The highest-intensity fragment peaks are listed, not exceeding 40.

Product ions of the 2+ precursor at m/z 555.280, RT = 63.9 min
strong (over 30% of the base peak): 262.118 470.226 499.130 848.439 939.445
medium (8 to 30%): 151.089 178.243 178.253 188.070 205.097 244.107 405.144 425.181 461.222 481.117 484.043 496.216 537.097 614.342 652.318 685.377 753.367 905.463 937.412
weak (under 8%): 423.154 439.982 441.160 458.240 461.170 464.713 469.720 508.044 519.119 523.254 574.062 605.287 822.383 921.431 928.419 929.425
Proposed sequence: AVWTRAYGW
Certainty: 99%
Close rivals: nothing close
Modifications: none | Chemical formula: C54H72N14O12 | Calculated mass: 1108.5454 Da | Matched intensity: 66% | Backbone bonds with an ion: 7 of 8 | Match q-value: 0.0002 | Taxon: Homo sapiens | Observed mass: 1108.545 Da | Stretches of unproven order: A1-V2
Explained peaks: 205.097 (y1), 262.118 (y2), 425.181 (y3), 496.216 (y4), 652.318 (y5), 753.367 (y6), 939.445 (y7), 470.226 (y7^2+), 458.240 (b4), 614.342 (b5), 685.377 (b6), 848.439 (b7), 905.463 (b8), 244.107 (y2-18), 921.431 (y7-18), 461.222 (y7-18^2+)

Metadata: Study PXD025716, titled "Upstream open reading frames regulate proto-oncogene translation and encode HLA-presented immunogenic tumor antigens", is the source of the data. The sample originates from Homo sapiens. Sample details: material: CD34-enriched hematopoietic progenitor cells from mobilized blood; clinical group: benign (no hematological malignancy); extract: HLA class I peptides (W6/32 immunoaffinity); method: nano-LC-MS/MS, Orbitrap Fusion Lumos, CID, positive. Enzyme: none (no digestion step). Fragmentation | CID.